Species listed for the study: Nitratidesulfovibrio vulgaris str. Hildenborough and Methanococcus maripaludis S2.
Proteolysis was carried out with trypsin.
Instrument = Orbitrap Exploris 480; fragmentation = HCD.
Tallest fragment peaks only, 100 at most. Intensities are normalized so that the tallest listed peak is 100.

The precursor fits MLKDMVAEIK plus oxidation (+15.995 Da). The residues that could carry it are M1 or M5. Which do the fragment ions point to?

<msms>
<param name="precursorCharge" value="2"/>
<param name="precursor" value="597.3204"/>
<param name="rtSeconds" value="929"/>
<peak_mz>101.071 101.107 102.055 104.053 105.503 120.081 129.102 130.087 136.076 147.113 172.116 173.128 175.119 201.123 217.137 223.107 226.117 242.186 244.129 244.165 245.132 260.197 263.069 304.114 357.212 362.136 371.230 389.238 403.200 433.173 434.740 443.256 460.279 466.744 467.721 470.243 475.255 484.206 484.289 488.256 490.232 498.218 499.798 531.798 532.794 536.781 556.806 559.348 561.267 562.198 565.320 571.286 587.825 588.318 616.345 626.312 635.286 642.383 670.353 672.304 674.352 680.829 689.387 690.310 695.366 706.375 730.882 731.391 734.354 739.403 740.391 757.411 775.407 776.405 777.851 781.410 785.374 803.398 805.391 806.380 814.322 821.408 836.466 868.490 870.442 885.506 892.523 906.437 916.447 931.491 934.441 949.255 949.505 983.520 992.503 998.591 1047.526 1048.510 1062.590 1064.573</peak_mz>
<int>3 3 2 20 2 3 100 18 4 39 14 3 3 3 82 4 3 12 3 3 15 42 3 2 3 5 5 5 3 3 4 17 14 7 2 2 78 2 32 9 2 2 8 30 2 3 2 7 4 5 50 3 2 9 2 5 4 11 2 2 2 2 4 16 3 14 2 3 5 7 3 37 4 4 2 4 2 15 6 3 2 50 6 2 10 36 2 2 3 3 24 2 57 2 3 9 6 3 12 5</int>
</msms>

Fits M5, not M1: y8(2+) at 475.255, y7 at 821.408 and y8 at 949.505. The location is M5: MLKDM[+15.9949]VAEIK.

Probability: 99%
Interpreted peaks: 129.102 = y1-18; 217.137 = a2; 475.255 = y8(2+); 949.505 = y8; 821.408 = y7; 565.320 = parent-64(2+); 260.197 = y2; 147.113 = y1; 757.411 = y7-64; 885.506 = y8-64; 531.798 = y9(2+); 934.441 = b8; 104.053 = imm M; 130.087 = y1-17; 443.256 = y4-17; 245.132 = b2; 803.398 = y7-18; 706.375 = y6; 460.279 = y4; 242.186 = y2-18; 1062.590 = y9; 642.383 = y6-64; 870.442 = b8-64; 488.256 = b4; 588.318 = parent-18(2+); 998.591 = y9-64; 499.798 = y9-64(2+); 559.348 = y5; 466.744 = y8-17(2+); 1047.526 = b9; 805.391 = b7; 371.230 = y3-18; 734.354 = b6; 389.238 = y3; 362.136 = internal-DM[+15.9949]V; 635.286 = b5; 244.129 = internal-KD; 101.107 = imm K; 931.491 = y8-18; 433.173 = internal-DM[+15.9949]VA; 403.200 = b7(2+); 263.069 = internal-DM[+15.9949]; 357.212 = internal-LKD; 467.721 = b8(2+); 983.520 = b9-64; 490.232 = internal-KDM[+15.9949]V; 102.055 = imm E; 470.243 = b4-18